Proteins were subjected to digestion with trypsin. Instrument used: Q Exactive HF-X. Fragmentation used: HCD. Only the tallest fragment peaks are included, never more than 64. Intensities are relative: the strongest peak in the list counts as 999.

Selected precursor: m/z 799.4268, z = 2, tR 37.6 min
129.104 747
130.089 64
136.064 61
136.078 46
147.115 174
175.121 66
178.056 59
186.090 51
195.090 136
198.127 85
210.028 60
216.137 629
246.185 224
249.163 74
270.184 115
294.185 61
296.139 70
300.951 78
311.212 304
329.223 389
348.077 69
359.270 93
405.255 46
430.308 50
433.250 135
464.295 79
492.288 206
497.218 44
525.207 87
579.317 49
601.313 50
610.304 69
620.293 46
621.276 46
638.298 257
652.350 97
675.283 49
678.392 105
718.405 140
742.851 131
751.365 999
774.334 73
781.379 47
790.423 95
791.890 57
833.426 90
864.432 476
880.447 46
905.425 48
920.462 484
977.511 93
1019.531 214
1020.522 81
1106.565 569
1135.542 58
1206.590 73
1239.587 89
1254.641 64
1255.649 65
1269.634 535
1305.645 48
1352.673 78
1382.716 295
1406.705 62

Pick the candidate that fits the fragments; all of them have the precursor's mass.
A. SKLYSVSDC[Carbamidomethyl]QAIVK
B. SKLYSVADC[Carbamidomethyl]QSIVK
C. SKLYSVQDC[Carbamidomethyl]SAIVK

It is A, SKLYSVSDC[Carbamidomethyl]QAIVK. Ion types: b and y; matched: 20 for A, 17 for B and 17 for C.

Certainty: 99%
Annotated peaks: y1 = 147.115, y2 = 246.185, y3 = 359.270, y4 = 430.308, y6 = 718.405, y7 = 833.426, y8 = 920.462, y9 = 1019.531, y10 = 1106.565, y11 = 1269.634, y12 = 1382.716, b2 = 216.137, b3 = 329.223, b4 = 492.288, b5 = 579.317, b6 = 678.392, b8 = 880.447, b11 = 1239.587, b11(2+) = 620.293, b12 = 1352.673, y1-H2O = 129.104, y1-NH3 = 130.089, b2-H2O = 198.127, b3-H2O = 311.212, a4 = 464.295, prec-H2O(2+) = 790.423, int. KLY = 405.255, immonium Y = 136.078